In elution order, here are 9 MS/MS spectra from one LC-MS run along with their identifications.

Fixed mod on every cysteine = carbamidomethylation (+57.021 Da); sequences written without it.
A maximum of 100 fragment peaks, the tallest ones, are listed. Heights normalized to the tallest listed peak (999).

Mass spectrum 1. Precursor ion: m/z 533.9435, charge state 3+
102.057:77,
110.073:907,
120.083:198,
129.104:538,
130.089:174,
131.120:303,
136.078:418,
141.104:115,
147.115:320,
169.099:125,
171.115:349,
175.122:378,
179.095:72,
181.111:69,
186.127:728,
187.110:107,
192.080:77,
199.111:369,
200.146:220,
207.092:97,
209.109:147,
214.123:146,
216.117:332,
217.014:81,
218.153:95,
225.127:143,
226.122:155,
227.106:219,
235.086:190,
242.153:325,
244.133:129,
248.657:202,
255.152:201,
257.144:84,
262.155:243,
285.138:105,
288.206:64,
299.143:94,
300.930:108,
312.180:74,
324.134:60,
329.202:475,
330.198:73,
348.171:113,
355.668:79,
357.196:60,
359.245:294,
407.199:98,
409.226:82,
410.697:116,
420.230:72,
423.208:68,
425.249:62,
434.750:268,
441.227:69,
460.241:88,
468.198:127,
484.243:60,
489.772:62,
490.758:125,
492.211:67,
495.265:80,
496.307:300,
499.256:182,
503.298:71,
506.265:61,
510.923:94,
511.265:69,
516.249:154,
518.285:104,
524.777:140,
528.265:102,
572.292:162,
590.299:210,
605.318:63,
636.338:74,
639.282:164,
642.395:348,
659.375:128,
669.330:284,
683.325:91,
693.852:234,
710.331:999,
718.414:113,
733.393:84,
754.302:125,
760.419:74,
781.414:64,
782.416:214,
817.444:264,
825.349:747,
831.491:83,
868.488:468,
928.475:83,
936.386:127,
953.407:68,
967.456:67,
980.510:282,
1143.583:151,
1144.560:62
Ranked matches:
#1 NVDKYYGTYHALR	near certain
Formula: C73H106N20O21 | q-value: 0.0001 | Measured neutral mass: 1598.809 Da
Fragment assignments: immonium H (110.07), immonium Y (136.08), y1 (175.12), a2 (186.13), b2 (214.12), y4 2+ (248.66), y2 (288.21), y3 (359.25), int. DKY (407.20), y7 2+ (409.23), y8 2+ (490.76), y4 (496.31), int. VDKY (506.27), parent-NH3 3+ (528.27), y9 2+ (572.29), y10 2+ (636.34), y5 (659.38), y11 2+ (693.85), y6 (760.42), y7 (817.44), y8 (980.51), y9 (1143.58)

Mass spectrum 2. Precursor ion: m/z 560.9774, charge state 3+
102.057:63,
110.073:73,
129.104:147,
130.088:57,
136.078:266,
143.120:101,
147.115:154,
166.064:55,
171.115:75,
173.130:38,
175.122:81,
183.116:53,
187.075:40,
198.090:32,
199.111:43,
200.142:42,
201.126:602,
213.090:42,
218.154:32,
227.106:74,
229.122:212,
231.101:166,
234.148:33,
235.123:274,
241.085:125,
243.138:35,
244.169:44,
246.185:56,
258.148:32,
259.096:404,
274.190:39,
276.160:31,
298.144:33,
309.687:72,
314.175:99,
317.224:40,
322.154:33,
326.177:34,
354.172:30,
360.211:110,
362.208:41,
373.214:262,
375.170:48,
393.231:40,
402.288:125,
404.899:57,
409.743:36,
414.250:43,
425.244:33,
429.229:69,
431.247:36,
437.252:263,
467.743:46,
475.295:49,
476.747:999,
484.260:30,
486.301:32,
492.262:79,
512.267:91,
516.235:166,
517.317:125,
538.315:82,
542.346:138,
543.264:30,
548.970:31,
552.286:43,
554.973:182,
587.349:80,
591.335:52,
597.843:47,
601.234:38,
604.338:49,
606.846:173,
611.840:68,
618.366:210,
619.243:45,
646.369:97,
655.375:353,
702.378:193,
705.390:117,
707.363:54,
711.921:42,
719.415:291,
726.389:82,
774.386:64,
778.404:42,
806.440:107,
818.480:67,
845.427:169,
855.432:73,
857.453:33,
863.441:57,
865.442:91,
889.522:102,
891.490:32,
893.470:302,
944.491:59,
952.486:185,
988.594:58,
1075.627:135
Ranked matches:
#1 EEIPHSVAVTTDKVR	near certain
Formula: C72H121N21O25 | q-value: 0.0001 | Measured neutral mass: 1679.910 Da
Fragment assignments: a1 (102.06), immonium H (110.07), y1 (175.12), a2 (231.10), b2-H2O (241.09), int. SVA (258.15), b2 (259.10), y2 (274.19), y5 2+ (309.69), int. PHS (322.15), b3-H2O (354.17), y6 2+ (360.21), int. AVTT (373.21), y3 (402.29), y7 2+ (409.74), y12 3+ (437.25), int. PHSVA (492.26), y4 (517.32), y10 2+ (538.32), parent-H2O 3+ (554.97), int. PHSVAV (591.34), y11-H2O 2+ (597.84), y11 2+ (606.85), y5 (618.37), y12-H2O 2+ (646.37), y12 2+ (655.38), y13 2+ (711.92), y6 (719.42), b7-H2O (774.39), y7 (818.48), b8-H2O (845.43), b8 (863.44), y8 (889.52), b9-H2O (944.49), y9 (988.59), y10 (1075.63)
Another precursor seems to contribute: DLSTTEIQSK/2 at m/z 561.30, with y1 (147.12), b2 (229.12), y2 (234.15), y3 (362.21), y4 (475.30), y5 (604.34), y6 (705.39), y7 (806.44), y8 (893.47)

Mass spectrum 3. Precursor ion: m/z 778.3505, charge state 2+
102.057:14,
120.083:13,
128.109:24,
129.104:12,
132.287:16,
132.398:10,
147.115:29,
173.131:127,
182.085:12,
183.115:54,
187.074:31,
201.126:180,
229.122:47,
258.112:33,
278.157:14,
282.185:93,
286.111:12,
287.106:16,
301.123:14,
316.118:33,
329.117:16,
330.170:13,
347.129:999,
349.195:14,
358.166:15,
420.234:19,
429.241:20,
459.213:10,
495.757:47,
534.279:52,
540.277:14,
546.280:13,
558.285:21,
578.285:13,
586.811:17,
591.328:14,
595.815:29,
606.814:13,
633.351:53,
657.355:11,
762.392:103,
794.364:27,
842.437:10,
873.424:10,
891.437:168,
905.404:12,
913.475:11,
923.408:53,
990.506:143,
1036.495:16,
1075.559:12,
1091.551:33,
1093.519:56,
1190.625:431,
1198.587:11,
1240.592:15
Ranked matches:
#1 ADEFGIETDGSASEK	very likely
Formula: C64H98N16O29 | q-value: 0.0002 | Measured neutral mass: 1554.686 Da
Fragment assignments: immonium E (102.06), immonium F (120.08), y1-H2O (129.10), y1 (147.12), b2 (187.07), b3 (316.12), y6 (578.29), y8 (794.36), y9-H2O (905.40), y9 (923.41), y10 (1036.50), y11 (1093.52), y12 (1240.59)

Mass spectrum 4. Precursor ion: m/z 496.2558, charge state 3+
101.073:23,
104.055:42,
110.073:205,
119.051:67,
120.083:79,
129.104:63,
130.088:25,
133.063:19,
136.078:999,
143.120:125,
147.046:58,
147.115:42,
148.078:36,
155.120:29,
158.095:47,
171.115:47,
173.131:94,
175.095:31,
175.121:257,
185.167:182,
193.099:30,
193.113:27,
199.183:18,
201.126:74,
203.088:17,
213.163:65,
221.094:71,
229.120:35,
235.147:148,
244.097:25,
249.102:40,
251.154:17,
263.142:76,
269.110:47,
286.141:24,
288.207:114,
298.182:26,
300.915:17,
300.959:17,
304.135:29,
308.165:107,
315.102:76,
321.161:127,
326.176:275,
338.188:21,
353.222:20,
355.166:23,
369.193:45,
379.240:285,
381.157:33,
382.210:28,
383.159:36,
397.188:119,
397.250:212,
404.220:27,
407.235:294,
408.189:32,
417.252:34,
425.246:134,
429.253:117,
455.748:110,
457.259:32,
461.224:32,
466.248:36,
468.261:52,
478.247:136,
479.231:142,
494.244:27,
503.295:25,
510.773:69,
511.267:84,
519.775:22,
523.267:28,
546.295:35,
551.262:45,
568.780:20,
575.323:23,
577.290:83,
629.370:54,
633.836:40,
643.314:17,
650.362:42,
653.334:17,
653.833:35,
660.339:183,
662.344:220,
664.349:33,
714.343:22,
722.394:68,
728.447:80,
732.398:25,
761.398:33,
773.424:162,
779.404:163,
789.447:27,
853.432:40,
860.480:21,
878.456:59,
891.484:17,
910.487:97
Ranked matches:
#1 YGLDQHINEELR	near certain
Formula: C64H99N19O22 | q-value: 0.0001 | Measured neutral mass: 1485.746 Da
Fragment assignments: immonium Q (101.07), immonium H (110.07), immonium Y (136.08), y1-NH3 (158.10), y1 (175.12), a2 (193.10), b2 (221.09), int. GLD (286.14), y2 (288.21), int. DQH (381.16), y3 (417.25), y7 2+ (455.75), int. LDQH (494.24), y8-H2O 2+ (510.77), y8-NH3 2+ (511.27), y8 2+ (519.78), y4 (546.30), y9-NH3 2+ (568.78), y9 2+ (577.29), y10 2+ (633.84), y5-NH3 (643.31), y11-H2O 2+ (653.33), y11-NH3 2+ (653.83), y5 (660.34), y11 2+ (662.34), y6 (773.42), y7 (910.49)

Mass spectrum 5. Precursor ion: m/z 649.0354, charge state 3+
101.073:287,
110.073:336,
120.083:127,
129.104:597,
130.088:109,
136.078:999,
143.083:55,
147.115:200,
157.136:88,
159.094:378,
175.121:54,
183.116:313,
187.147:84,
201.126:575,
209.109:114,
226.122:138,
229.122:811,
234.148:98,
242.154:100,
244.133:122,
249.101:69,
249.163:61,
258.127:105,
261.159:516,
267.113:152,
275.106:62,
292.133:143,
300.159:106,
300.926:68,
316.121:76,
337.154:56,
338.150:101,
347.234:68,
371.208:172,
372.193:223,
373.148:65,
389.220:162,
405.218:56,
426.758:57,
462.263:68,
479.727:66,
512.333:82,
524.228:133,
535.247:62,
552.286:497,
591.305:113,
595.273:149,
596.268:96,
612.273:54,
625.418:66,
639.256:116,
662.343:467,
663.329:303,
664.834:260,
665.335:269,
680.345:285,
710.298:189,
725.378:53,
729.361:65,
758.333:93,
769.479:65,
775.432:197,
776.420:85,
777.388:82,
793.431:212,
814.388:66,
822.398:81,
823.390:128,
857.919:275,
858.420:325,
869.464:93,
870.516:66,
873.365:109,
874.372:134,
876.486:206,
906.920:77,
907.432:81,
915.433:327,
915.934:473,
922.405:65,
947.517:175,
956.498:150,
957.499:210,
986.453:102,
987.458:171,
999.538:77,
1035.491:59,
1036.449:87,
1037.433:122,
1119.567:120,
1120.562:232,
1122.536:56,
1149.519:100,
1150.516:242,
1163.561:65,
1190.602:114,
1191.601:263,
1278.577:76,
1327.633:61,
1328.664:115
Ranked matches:
#1 KVGVQIGSTQATLAEDLSK	very likely
Formula: C83H145N23O30 | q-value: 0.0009 | Measured neutral mass: 1944.084 Da
Fragment assignments: immonium Q (101.07), y1-H2O (129.10), y1-NH3 (130.09), y1 (147.12), y2 (234.15), y3 (347.23), b9-H2O 2+ (426.76), y4 (462.26), y5 (591.31), b6 (625.42), y6 (662.34), y7 (775.43), b9 (870.52), y8 (876.49), y9 (947.52)

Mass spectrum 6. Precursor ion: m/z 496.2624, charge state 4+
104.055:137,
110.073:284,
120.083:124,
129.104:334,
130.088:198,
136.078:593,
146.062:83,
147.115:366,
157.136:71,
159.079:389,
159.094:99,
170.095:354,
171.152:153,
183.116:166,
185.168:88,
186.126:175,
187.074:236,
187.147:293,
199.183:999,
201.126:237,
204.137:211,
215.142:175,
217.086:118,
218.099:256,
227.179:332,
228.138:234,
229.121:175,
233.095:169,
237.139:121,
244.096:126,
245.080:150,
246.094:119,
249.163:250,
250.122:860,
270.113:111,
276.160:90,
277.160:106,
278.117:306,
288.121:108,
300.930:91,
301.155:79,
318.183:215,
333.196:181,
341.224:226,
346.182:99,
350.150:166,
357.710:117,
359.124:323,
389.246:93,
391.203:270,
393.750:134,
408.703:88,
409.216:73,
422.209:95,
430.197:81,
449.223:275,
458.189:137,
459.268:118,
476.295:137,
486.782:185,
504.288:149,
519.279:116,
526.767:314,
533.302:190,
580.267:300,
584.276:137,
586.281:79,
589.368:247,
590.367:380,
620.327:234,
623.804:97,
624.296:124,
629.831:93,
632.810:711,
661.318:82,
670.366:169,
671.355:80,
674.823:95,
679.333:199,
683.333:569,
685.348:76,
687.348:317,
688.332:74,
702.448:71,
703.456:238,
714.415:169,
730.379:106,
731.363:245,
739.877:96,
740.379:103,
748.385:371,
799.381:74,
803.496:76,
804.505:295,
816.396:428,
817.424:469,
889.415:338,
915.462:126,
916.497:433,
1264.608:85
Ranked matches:
#1 LLNYITPDHVHVMMNGK	near certain
Formula: C88H140N24O24S2 | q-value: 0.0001 | Measured neutral mass: 1981.020 Da
Fragment assignments: immonium M (104.06), immonium H (110.07), y1-H2O (129.10), y1-NH3 (130.09), immonium Y (136.08), y1 (147.12), y2-H2O (186.13), a2 (199.18), y2 (204.14), b2 (227.18), y3-NH3 (301.16), y3 (318.18), b3 (341.22), int. PDH (350.15), int. LNY (391.20), y7 2+ (408.70), y11 3+ (422.21), y4 (449.22), a4 (476.30), b4 (504.29), y9 2+ (526.77), y5 (580.27), y10 2+ (584.28), int. PDHVH (586.28), y11-H2O 2+ (623.80), y11-NH3 2+ (624.30), y11 2+ (632.81), y12-NH3 2+ (674.82), y6 (679.33), y12 2+ (683.33), int. PDHVHV (685.35), y13-NH3 2+ (731.36), y13 2+ (739.88), y13 2+ isotope (740.38), y7 (816.40), y8 (915.46), y11 (1264.61)
Another precursor seems to contribute: DATISILEK/2 at m/z 495.29, with b2 (187.07), y2 (276.16), b3 (288.12), y3 (389.25), y5 (589.37), y6 (702.45), b7 (714.42), y7 (803.50)

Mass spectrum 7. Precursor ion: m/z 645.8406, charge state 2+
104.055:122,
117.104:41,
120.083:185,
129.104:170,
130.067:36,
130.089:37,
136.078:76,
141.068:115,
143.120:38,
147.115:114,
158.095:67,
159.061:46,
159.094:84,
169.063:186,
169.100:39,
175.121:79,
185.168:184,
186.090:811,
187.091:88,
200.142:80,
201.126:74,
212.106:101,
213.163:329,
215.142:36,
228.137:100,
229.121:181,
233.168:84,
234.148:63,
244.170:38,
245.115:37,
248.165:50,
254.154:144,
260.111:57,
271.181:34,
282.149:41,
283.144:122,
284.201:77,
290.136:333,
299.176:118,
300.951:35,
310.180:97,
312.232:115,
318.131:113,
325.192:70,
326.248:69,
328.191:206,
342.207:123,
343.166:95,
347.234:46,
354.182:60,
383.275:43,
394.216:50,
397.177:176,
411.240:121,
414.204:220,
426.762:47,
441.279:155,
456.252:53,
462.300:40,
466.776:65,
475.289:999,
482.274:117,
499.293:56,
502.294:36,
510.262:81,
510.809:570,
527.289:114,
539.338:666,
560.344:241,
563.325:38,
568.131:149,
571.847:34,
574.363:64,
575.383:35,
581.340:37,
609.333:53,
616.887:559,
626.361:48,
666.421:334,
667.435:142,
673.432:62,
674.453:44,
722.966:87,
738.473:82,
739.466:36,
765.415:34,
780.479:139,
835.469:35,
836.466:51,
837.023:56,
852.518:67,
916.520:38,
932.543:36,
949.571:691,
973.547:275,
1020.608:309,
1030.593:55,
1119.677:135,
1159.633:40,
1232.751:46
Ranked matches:
#1 MWGNEVNLLSK	very likely
Formula: C57H91N15O17S | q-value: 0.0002 | Measured neutral mass: 1289.667 Da
Fragment assignments: immonium M (104.06), y1-H2O (129.10), y1-NH3 (130.09), y1 (147.12), immonium W (159.09), y2 (234.15), a2 (290.14), b2 (318.13), y3 (347.23), y5 (574.36), y6 (673.43), y8 (916.52), y9 (973.55), y10 (1159.63)

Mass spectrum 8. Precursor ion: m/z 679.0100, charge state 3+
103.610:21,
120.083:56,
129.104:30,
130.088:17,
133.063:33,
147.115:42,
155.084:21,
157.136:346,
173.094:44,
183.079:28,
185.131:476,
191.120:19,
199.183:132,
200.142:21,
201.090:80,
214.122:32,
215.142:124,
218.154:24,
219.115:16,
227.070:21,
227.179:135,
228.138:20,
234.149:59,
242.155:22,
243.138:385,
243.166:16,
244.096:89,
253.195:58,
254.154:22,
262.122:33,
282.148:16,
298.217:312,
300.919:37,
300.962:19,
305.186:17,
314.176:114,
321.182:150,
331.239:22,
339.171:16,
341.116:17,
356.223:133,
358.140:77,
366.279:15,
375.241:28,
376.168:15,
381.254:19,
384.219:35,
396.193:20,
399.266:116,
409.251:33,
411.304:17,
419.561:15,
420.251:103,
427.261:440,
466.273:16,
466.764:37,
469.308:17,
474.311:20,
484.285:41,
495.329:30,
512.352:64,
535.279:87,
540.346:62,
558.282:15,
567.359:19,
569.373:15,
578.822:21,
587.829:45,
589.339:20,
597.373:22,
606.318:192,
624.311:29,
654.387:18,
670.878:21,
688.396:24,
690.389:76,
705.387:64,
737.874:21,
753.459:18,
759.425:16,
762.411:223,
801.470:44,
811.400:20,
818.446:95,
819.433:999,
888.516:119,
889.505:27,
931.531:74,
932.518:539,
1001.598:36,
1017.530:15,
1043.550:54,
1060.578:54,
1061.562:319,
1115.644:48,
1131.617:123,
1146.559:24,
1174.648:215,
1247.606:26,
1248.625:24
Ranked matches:
#1 EAVNFNLTEEEGHFLASK	very likely
Formula: C90H135N23O31 | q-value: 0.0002 | Measured neutral mass: 2034.008 Da
Fragment assignments: immonium F (120.08), y1-H2O (129.10), y1-NH3 (130.09), y1 (147.12), a2 (173.09), b2-H2O (183.08), b2 (201.09), y2 (234.15), b3-H2O (282.15), y3 (305.19), b4-H2O (396.19), y11 2+ (624.31), y13 2+ (737.87), y7 (759.43), y14 2+ (811.40), y10 (1146.56), y11 (1247.61)
Another precursor seems to contribute: AILELGGVADVSSK/2 at m/z 679.89, with b2 (185.13), b3 (298.22), y3 (321.18), y4 (420.25), b4 (427.26), y5 (535.28), b5 (540.35), b6 (597.37), y6 (606.32), b7 (654.39), y7 (705.39), b8 (753.46), y8 (762.41), y9 (819.43), y10 (932.52), y11 (1061.56), y12 (1174.65)

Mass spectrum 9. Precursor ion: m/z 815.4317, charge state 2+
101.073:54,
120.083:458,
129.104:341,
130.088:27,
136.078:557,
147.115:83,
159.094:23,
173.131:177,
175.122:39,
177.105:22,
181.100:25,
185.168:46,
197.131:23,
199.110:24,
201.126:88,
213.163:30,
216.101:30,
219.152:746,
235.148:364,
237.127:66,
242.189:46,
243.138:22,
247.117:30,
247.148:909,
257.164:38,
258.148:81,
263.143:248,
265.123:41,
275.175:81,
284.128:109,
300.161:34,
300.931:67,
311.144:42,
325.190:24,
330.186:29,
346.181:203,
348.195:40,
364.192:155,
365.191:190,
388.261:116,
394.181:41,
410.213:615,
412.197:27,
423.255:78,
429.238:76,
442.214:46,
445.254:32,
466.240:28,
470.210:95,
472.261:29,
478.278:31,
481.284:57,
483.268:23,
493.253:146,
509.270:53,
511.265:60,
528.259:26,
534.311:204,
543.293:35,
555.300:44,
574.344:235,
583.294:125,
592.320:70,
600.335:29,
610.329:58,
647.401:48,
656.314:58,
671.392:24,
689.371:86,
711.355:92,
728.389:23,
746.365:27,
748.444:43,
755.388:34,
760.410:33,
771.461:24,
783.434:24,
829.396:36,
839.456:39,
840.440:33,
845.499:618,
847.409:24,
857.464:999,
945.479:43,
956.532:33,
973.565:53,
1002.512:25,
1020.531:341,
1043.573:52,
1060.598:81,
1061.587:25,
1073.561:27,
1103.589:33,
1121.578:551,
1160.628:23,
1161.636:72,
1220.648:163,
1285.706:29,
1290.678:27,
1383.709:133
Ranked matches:
#1 FVYVTYPADWLQK	near certain
Formula: C81H112N16O20 | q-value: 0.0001 | Measured neutral mass: 1628.849 Da
Fragment assignments: immonium Q (101.07), immonium F (120.08), y1-H2O (129.10), y1-NH3 (130.09), immonium Y (136.08), y1 (147.12), immonium W (159.09), int. VT-CO (173.13), int. VT (201.13), a2 (219.15), int. VY-CO (235.15), int. TY-CO (237.13), b2 (247.15), y2-H2O (257.16), y2-NH3 (258.15), int. VY (263.14), int. TY (265.12), y2 (275.18), int. PAD (284.13), int. YVT-H2O (346.18), int. YVT (364.19), y3 (388.26), b3 (410.21), y7 2+ (429.24), int. PADW (470.21), y4 (574.34), int. PADWL (583.29), b5-H2O (592.32), b5 (610.33), y5 (689.37), int. PADWLQ (711.36), b6-H2O (755.39), y6 (760.41), y7-H2O (839.46), y7-NH3 (840.44), y7 (857.46), y8-H2O (1002.51), y8 (1020.53), y9 (1121.58), y10 (1220.65), y11 (1383.71)
Another precursor seems to contribute: VLKPGGLFACLETSQPTLPVYR/3 at m/z 816.12, with y1 (175.12), b2 (213.16), y4 (534.31), y5 (647.40), y6 (748.44), y7 (845.50), y8 (973.57), y9 (1060.60), y10 (1161.64)

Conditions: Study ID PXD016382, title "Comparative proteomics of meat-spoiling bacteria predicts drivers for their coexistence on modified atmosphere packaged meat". The sample: material: bacterial cells; medium: meat simulation medium; time: exponential growth phase. Enzyme: trypsin. Mass spectrometer Q Exactive HF-X, fragmentation HCD.